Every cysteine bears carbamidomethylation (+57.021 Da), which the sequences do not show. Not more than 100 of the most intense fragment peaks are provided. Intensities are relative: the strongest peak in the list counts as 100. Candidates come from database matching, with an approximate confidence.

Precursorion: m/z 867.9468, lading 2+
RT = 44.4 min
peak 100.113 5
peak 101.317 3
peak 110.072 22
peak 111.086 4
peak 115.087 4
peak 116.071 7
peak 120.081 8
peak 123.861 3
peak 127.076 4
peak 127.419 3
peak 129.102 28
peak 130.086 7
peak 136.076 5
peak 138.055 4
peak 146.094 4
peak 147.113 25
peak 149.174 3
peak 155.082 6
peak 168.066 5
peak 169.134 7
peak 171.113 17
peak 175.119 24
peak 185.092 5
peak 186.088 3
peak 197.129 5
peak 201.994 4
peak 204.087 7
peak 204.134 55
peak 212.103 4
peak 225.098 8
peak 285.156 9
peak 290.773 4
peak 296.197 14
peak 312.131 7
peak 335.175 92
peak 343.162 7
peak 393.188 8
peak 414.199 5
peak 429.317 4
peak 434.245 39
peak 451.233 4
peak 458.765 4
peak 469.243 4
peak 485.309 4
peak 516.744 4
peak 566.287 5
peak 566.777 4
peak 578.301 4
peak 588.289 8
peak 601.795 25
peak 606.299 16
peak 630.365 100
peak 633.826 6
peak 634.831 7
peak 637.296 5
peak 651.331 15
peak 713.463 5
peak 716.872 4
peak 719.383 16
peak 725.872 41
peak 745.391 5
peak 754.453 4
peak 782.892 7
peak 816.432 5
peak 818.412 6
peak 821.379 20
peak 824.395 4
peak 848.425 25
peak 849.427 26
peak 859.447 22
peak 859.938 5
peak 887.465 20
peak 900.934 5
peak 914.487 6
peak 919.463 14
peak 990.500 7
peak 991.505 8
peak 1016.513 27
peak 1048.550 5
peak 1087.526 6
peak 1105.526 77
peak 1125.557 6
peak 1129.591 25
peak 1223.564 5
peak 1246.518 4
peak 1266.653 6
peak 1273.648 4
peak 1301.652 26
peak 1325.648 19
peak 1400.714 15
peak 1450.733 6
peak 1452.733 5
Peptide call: VANPSHLEAADPVVMGK
Conf.: very strong
Modified residues: none | Molecular formula: C75H123N21O24S | Monoisotopic mass: 1733.8771 Da | Share of listed intensity explained: 76% | From protein: 2-oxoglutarate dehydrogenase complex component E1 (OGDH, Q02218) | Residues: 371-387 | Order taken from the database: P4-S5
Fragment ions: 110.072 = imm. H | 129.102 = y1-H2O | 130.086 = y1-NH3 | 147.113 = y1 | 169.134 = int(PV-CO) | 171.113 = b2 | 185.092 = int(PS) | 186.088 = int(AN) | 197.129 = int(PV) | 204.134 = y2 | 212.103 = int(NP) | 225.098 = int(SH) | 285.156 = b3 | 296.197 = int(PVV) | 335.175 = y3 | 434.245 = y4 | 451.233 = b5-H2O | 469.243 = b5 | 578.301 = a6 | 588.289 = b6-H2O | 601.795 = b12²⁺ | 606.299 = b6 | 630.365 = y6 | 633.826 = y12²⁺ | 651.331 = b13²⁺ | 716.872 = y14-H2O²⁺ | 719.383 = b7 | 725.872 = y14²⁺ | 745.391 = y7 | 782.892 = y15²⁺ | 816.432 = y8 | 818.412 = y16²⁺ | 848.425 = b8 | 849.427 = b8 iso1 | 887.465 = y9 | 919.463 = b9 | 990.500 = b10 | 991.505 = b10 iso1 | 1016.513 = y10 | 1087.526 = b11-H2O | 1105.526 = b11 | 1129.591 = y11 | 1266.653 = y12 | 1273.648 = a13 | 1301.652 = b13 | 1400.714 = b14 | 1450.733 = y14

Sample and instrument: Derived from Homo sapiens. Experimental condition: material: kidney tissue; method: LC-MS/MS, Q Exactive HF. Precursor fragmentation: HCD.